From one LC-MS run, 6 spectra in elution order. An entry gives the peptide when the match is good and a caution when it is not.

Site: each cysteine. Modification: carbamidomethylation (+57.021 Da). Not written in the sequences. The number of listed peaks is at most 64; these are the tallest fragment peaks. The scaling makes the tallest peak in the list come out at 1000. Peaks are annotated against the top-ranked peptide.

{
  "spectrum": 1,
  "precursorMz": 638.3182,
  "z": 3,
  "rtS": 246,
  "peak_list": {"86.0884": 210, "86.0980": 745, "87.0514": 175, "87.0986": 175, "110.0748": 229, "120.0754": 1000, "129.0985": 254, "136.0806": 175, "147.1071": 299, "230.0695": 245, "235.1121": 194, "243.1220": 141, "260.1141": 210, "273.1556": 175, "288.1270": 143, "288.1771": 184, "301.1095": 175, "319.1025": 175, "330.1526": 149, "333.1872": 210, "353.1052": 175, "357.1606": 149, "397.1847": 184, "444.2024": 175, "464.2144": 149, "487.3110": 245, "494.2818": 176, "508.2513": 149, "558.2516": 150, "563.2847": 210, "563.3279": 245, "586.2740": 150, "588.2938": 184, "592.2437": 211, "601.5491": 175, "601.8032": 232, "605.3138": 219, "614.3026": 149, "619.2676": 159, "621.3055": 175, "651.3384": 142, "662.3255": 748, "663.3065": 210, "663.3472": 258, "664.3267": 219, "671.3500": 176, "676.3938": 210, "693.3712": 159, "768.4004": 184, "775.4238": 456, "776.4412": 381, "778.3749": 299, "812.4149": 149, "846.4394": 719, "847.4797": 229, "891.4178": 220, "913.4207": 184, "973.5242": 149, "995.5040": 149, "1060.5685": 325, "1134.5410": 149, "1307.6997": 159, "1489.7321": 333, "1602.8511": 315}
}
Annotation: -
ID: not identified

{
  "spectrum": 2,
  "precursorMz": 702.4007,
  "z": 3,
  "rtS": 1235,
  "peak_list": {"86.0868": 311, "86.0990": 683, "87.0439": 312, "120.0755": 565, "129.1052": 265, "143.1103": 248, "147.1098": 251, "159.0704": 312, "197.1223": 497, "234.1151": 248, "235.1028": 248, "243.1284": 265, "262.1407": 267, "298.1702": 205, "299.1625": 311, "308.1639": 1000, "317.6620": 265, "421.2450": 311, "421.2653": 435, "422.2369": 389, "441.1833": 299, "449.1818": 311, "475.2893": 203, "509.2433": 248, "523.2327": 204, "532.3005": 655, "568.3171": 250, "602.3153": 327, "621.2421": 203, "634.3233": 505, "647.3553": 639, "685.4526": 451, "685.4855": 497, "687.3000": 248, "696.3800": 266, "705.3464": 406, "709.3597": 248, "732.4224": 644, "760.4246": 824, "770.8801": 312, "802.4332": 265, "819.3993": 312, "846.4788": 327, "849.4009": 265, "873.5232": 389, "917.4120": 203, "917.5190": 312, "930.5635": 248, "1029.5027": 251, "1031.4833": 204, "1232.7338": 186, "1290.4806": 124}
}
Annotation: -
ID: no confident match

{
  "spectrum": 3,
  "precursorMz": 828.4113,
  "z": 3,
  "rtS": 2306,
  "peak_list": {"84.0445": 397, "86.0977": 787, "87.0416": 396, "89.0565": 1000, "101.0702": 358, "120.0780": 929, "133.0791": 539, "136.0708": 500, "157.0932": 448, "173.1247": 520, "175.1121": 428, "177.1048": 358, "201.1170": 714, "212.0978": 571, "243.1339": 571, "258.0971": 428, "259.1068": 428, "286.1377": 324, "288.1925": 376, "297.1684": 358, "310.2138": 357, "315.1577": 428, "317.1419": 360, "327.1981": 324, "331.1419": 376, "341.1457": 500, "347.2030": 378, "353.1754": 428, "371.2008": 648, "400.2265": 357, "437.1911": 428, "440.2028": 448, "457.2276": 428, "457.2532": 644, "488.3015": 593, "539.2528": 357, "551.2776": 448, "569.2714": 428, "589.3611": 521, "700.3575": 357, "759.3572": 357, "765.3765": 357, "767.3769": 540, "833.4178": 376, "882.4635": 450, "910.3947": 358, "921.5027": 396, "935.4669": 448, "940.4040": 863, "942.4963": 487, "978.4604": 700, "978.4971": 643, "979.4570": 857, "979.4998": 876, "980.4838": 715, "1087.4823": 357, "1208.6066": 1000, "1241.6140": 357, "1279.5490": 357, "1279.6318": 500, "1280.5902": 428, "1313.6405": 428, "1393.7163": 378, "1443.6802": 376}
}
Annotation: -
ID: not identified

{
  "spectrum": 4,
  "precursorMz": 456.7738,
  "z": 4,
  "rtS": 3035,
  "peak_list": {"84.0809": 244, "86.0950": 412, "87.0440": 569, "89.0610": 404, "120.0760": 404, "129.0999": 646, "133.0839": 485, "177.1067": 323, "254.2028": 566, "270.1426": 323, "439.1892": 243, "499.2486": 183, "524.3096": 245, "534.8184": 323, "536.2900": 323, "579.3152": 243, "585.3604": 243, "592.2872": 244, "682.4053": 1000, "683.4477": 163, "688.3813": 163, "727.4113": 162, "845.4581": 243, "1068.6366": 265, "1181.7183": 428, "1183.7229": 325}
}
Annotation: -
ID: unidentified

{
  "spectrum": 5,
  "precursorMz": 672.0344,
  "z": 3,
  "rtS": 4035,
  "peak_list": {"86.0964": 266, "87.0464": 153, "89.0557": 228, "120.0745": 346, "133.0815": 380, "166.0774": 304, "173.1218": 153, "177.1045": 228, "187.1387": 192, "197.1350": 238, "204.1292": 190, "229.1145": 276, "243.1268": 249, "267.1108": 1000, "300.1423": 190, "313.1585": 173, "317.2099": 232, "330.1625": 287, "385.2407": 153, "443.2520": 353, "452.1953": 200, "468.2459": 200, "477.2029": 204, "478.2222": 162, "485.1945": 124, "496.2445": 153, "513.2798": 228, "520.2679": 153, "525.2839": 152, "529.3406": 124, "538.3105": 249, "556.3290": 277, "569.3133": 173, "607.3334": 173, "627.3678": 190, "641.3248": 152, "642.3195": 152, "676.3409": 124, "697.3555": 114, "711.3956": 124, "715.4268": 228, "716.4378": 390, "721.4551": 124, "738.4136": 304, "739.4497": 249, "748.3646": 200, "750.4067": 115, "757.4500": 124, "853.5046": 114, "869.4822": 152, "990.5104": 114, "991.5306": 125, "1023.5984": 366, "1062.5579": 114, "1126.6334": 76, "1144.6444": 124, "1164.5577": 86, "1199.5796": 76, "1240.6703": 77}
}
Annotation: 739.45 y7 | 229.11 b2 +VE | 330.16 b3 +T | 443.25 b4 +L | 869.48 b9 | 86.10 imm. L/I
ID: VETLGAQVAYDKAHIASIK
Confidence: long shot
Alternative assignments: none close

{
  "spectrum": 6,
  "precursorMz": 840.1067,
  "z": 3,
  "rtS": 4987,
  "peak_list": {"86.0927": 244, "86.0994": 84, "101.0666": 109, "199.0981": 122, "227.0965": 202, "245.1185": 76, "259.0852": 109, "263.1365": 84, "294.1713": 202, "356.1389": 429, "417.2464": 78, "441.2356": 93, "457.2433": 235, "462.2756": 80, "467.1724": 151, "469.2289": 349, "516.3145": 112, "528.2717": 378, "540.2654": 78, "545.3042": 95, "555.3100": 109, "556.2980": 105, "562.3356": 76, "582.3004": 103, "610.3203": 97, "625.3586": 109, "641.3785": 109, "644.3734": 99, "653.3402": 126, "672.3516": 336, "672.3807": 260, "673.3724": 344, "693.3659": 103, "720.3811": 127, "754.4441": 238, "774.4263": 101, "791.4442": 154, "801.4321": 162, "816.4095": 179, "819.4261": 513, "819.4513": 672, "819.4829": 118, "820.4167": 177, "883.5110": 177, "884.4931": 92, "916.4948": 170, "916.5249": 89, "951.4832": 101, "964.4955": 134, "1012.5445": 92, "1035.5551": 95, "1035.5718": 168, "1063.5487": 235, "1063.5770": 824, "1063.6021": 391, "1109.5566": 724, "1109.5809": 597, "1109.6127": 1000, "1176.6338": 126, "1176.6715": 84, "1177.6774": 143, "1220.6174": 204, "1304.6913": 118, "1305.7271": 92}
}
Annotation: -
ID: none found

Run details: Sample conditions: organism: Helicobacter pylori. The peptides come from proteins digested with trypsin.